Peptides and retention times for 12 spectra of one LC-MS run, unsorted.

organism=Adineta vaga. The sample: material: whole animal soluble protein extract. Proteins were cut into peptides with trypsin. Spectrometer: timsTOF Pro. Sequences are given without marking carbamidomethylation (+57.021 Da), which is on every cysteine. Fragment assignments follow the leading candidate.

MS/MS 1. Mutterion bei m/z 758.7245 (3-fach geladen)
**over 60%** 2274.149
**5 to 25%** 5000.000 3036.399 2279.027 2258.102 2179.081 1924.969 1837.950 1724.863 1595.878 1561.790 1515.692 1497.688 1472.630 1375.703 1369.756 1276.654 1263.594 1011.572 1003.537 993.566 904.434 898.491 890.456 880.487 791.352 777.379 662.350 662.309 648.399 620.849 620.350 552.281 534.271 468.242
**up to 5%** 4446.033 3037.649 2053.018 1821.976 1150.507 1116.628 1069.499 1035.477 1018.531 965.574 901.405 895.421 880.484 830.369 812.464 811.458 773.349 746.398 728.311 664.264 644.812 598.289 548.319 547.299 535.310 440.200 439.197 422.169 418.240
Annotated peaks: y3 +RDK at 418.240, y5 +ED at 662.309, y6 +E at 791.352, y7 +I at 904.434, y8 +M at 1035.477, y9 +D at 1150.507, y10 +L at 1263.594, b4 at 535.310, b5 +I at 648.399, b6 +Y at 811.458, b7 +S at 898.491, b8 +L at 1011.572, b10 2+ +LD at 620.350, y6-H2O at 773.349, b7-H2O at 880.484, b8-H2O at 993.566, b14-NH3 at 1724.863, precursor at 2274.149, b10 2+ iso1 at 620.849, b6 iso1 at 812.464
What it could be:
* RQHLIYSLLDMIEEDRDK (confidence 99%)
Elution time: 83.2 minutes

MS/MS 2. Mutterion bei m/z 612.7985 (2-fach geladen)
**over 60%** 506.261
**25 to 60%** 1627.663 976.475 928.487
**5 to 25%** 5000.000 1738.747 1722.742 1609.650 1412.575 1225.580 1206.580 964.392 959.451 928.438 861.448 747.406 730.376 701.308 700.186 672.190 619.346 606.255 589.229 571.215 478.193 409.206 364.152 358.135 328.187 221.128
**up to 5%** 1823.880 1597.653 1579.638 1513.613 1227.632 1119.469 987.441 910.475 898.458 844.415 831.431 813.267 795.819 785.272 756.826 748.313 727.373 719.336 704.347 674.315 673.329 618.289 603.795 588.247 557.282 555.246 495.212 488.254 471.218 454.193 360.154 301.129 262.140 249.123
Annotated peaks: y2 +DK at 262.140, y3 +F at 409.206, y4 +P at 506.261, y5 +I at 619.346, y6 +Q at 747.406, y7 +N at 861.448, y8 +D at 976.475, b2 +TF at 249.123, b3 +D at 364.152, b4 +N at 478.193, b5 +Q at 606.255, b6 +I at 719.336, y4-H2O at 488.254, y6-NH3 at 730.376, y7-NH3 at 844.415, y8-NH3 at 959.451, b5-H2O at 588.247, b5-NH3 at 589.229, a2 at 221.128, precursor-H2O 2+ at 603.795, internal-DNQ at 358.135, internal-PFD at 360.154, internal-DNQI at 471.218
What it could be:
* TFDNQIPFDK (confidence 99%)
Elution time: 47.4 minutes

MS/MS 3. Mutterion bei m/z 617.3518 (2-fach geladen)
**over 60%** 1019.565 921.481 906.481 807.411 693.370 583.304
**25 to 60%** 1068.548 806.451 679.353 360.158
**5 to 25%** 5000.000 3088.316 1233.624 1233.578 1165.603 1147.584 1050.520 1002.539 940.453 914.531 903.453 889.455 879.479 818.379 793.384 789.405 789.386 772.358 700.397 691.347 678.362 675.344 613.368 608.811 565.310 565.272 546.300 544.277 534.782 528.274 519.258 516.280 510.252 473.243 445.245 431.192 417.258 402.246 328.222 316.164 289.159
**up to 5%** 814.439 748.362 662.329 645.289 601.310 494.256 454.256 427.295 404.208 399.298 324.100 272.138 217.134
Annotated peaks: y2 +NR at 289.159, y3 +I at 402.246, y4 +Y at 565.310, y5 +N at 679.353, y6 +Q at 807.411, y6 2+ at 404.208, y7 +V at 906.481, y8 +L at 1019.565, b3 +TIL at 328.222, b4 +V at 427.295, y2-NH3 at 272.138, y5-NH3 at 662.329, y7-NH3 at 889.455, y8-NH3 at 1002.539, b7-H2O at 814.439, a4 at 399.298, internal-QNYI at 519.258
What it could be:
* TILVQNYINR (confidence 99%)
Elution time: 46.6 minutes

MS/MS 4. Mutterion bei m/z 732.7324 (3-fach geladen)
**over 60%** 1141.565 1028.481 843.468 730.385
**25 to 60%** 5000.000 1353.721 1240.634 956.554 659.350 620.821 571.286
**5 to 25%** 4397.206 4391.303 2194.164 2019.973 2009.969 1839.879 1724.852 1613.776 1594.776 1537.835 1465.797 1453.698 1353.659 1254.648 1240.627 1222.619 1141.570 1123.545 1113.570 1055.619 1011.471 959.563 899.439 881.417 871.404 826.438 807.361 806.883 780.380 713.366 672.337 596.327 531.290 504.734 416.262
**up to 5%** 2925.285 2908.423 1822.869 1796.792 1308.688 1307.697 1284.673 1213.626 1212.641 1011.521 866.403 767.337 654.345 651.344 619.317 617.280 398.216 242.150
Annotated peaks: y3 +IQR at 416.262, y4 +D at 531.290, y5 +Q at 659.350, y6 +A at 730.385, y7 +L at 843.468, y8 +L at 956.554, y9 +V at 1055.619, b7 at 899.439, b8 +E at 1028.481, b9 +L at 1141.565, b9 2+ at 571.286, b10 +V at 1240.634, b10 2+ at 620.821, b11 +L at 1353.721, b13 +LA at 1537.835, y7-NH3 at 826.438, b6-H2O at 780.380, b9-H2O at 1123.545, b10-H2O at 1222.619, a9 at 1113.570, a10 at 1212.641, internal-IQ at 242.150
What it could be:
* KHQQFETELVLLAQDIQR (confidence 99%)
Elution time: 71.8 minutes

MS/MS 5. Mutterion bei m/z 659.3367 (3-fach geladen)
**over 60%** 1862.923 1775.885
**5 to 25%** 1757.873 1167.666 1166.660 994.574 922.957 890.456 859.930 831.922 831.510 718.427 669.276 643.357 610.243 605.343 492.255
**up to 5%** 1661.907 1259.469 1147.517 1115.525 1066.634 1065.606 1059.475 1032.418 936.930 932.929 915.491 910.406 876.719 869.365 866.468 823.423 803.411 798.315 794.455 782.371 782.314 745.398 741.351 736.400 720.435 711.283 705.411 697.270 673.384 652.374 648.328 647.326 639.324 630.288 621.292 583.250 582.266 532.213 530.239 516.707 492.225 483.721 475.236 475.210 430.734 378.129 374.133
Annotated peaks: y4 at 492.255, y5 +I at 605.343, y6 +L at 718.427, y7 +L at 831.510, y8 +Y at 994.574, y9 +A at 1065.606, y10 +T at 1166.660, y12 2+ +WH at 745.398, y15 2+ +GGD at 859.930, y16 +G at 1775.885, y17 +S at 1862.923, y4-NH3 at 475.236, y11-H2O 2+ at 643.357, y12-H2O 2+ at 736.400, y16-H2O at 1757.873, y17-H2O 2+ at 922.957, y10 iso1 at 1167.666
What it could be:
* LSGGGDWHTAYLLIYGPR (confidence 99%)
Elution time: 74.6 minutes

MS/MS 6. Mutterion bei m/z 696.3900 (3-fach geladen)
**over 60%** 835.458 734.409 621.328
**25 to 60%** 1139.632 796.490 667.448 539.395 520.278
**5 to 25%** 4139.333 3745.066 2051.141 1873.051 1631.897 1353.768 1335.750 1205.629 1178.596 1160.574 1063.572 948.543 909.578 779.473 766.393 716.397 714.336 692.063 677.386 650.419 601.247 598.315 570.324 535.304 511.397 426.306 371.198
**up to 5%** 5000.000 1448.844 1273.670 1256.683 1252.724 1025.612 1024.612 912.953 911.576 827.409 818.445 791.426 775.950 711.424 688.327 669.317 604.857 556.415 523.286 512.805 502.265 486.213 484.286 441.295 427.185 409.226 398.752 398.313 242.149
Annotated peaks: y4 at 520.278, y5 +T at 621.328, y6 +L at 734.409, y7 +T at 835.458, y8 +L at 948.543, y9 +D at 1063.572, y10 +D at 1178.596, b4 at 426.306, b5 +L at 539.395, b6 +Q at 667.448, b7 +E at 796.490, b7 2+ at 398.752, b8 +I at 909.578, b9 +D at 1024.612, b9 2+ at 512.805, b10 +D at 1139.632, b10 2+ at 570.324, b11 +L at 1252.724, b12 +T at 1353.768, b12 2+ at 677.386, y4-H2O at 502.265, y6-H2O at 716.397, y7-NH3 at 818.445, y7-H2O 2+ at 409.226, y9-H2O 2+ at 523.286, y10-H2O at 1160.574, y11-H2O at 1273.670, y13-NH3 2+ at 766.393, b6-NH3 at 650.419, b7-NH3 at 779.473, b12-H2O at 1335.750, b13-H2O at 1448.844, b14-NH3 2+ at 775.950, a4 at 398.313, a5 at 511.397, internal-LQ at 242.149, b9 iso1 at 1025.612
What it could be:
* KLALLQEIDDLTLTPFEK (confidence 99%)
Elution time: 94.1 minutes

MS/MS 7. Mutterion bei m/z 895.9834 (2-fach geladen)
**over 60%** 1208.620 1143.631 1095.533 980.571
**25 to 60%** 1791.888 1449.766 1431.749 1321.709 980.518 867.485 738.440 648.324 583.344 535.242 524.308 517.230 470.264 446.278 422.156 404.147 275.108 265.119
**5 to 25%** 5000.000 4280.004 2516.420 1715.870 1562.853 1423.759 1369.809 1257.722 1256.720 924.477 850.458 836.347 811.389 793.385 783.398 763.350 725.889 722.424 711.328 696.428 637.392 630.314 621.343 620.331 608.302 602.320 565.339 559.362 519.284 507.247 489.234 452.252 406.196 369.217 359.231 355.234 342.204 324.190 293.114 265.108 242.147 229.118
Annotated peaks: y4 at 524.308, y5 +L at 637.392, y6 +T at 738.440, y7 +E at 867.485, y8 +I at 980.571, y9 +Y at 1143.631, y10 +L at 1256.720, y11 +L at 1369.809, b2 +EY at 293.114, b3 +E at 422.156, b4 +L at 535.242, b5 +L at 648.324, b6 +Y at 811.389, b7 +I at 924.477, y7-NH3 at 850.458, b2-H2O at 275.108, b3-H2O at 404.147, b4-H2O at 517.230, b5-H2O at 630.314, b6-H2O at 793.385, a2 at 265.119, a4 at 507.247, a5 at 620.331, a6 at 783.398, internal-YEL at 406.196, internal-YELL at 519.284, y10 iso1 at 1257.722
What it could be:
* EYELLYIETLYTIK (confidence 99%)
Elution time: 92.7 minutes

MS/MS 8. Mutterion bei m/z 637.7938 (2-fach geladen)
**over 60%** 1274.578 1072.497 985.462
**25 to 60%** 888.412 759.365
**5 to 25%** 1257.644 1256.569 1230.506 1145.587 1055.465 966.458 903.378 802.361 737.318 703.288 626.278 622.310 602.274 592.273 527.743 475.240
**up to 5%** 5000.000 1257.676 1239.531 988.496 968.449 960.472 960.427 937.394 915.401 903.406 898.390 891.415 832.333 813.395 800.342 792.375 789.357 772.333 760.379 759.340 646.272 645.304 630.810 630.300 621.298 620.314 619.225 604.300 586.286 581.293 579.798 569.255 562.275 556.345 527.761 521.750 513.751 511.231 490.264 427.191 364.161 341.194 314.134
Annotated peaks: y3 +HYR at 475.240, y4 +F at 622.310, y5 +H at 759.365, y6 +E at 888.412, y7 +P at 985.462, y8 +S at 1072.497, y9 2+ +M at 602.274, b7 at 800.342, b8 +H at 937.394, y4-H2O at 604.300, y7-NH3 at 968.449, y8-NH3 at 1055.465, y8-H2O 2+ at 527.743, precursor at 1274.578, internal-SPE at 314.134, internal-PEH at 364.161, internal-PEHF at 511.231
What it could be:
* AMSPEHFHYR (confidence 99%)
Elution time: 14.7 minutes

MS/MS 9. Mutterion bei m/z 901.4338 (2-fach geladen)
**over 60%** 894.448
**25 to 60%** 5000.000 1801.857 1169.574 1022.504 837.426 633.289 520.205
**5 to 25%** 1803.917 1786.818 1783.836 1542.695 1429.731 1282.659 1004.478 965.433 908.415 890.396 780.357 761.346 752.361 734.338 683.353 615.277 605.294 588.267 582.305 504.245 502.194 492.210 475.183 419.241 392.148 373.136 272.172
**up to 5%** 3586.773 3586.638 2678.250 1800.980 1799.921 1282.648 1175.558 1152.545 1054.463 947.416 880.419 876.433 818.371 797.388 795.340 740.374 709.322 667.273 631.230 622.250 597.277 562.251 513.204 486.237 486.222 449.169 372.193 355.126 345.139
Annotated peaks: y2 +PR at 272.172, y3 +F at 419.241, y4 +Y at 582.305, y5 +T at 683.353, y6 +G at 740.374, y7 +P at 837.426, y8 +G at 894.448, y9 +Q at 1022.504, y10 +F at 1169.574, y11 +L at 1282.659, y12 +F at 1429.731, b4 at 373.136, b5 +F at 520.205, b6 +L at 633.289, b7 +F at 780.357, b8 +Q at 908.415, b9 +G at 965.433, y8-H2O at 876.433, y10-NH3 at 1152.545, b4-H2O at 355.126, b5-H2O at 502.194, b6-H2O at 615.277, a4 at 345.139, a5 at 492.210, a6 at 605.294, a7 at 752.361, a8 at 880.419, precursor at 1801.857, internal-DEF at 392.148, internal-GDEF at 449.169
What it could be:
* AGDEFLFQGPGTYFPR (confidence 99%)
Elution time: 78.4 minutes

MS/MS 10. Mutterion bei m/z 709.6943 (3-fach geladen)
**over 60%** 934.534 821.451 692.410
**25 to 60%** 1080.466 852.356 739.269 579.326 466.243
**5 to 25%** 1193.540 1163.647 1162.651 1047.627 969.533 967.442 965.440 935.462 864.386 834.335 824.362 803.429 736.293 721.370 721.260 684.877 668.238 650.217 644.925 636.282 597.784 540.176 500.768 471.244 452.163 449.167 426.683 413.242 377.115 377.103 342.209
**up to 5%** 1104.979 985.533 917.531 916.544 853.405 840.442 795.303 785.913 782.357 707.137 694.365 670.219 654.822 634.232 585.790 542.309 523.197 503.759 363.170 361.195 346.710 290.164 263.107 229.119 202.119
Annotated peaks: y3 +YQR at 466.243, y4 +L at 579.326, y4 2+ at 290.164, y5 +L at 692.410, y5 2+ at 346.710, y6 +E at 821.451, y7 +L at 934.534, y8 +I at 1047.627, y9 +D at 1162.651, b3 +SEC at 377.115, b4 +Y at 540.176, b5 +Q at 668.238, b6 +A at 739.269, b7 +L at 852.356, b8 +I at 965.440, b9 +D at 1080.466, b10 +I at 1193.540, y6-H2O at 803.429, b5-H2O at 650.217, b6-H2O at 721.260, b7-H2O at 834.335, a7 at 824.362, internal-ID at 229.119, internal-ALID at 413.242, internal-CYQ at 452.163, internal-DILE at 471.244, internal-CYQA at 523.197, y9 iso1 at 1163.647
What it could be:
* SECYQALIDILELLYQR (confidence 99%)
Elution time: 100.3 minutes

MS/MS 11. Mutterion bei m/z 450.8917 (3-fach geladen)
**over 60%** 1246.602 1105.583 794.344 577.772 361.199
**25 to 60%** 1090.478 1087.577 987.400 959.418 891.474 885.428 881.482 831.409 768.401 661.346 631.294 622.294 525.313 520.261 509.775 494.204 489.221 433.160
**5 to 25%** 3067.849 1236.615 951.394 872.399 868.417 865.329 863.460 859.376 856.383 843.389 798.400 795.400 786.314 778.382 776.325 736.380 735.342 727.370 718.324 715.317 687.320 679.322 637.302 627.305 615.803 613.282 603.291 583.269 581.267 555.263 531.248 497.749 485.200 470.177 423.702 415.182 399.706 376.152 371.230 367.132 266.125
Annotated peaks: y4 at 525.313, y6 +NE at 768.401, y7 +L at 881.482, y8 2+ +H at 509.775, y9 +S at 1105.583, y10 +M at 1236.615, b4 at 470.177, b5 +L at 583.269, y3-NH3 at 371.230, y7-H2O at 863.460, y9-H2O at 1087.577
What it could be:
* NMSHLNEHQLK (confidence 99%)
Elution time: 7.6 minutes

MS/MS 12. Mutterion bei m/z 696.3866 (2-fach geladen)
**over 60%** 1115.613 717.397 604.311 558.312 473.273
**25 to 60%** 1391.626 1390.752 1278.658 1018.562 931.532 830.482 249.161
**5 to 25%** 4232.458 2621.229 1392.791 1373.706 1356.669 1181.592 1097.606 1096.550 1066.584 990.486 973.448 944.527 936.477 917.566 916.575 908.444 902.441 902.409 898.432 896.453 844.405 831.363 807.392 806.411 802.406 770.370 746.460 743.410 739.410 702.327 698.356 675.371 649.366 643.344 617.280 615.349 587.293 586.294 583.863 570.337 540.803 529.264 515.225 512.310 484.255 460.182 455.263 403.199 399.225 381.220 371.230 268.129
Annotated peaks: y4 at 473.273, y5 +M at 604.311, y6 +I at 717.397, y7 +L at 830.482, y8 +T at 931.532, y9 +S at 1018.562, y10 +P at 1115.613, y10 2+ at 558.312, b6 at 675.371, y4-H2O at 455.263, y10-H2O at 1097.606, a2 at 249.161, internal-LPST at 399.225, internal-PSTLI at 512.310, internal-PSTLIM at 643.344
What it could be:
* YLPSTLIMPTQK (confidence 99%)
Elution time: 57.8 minutes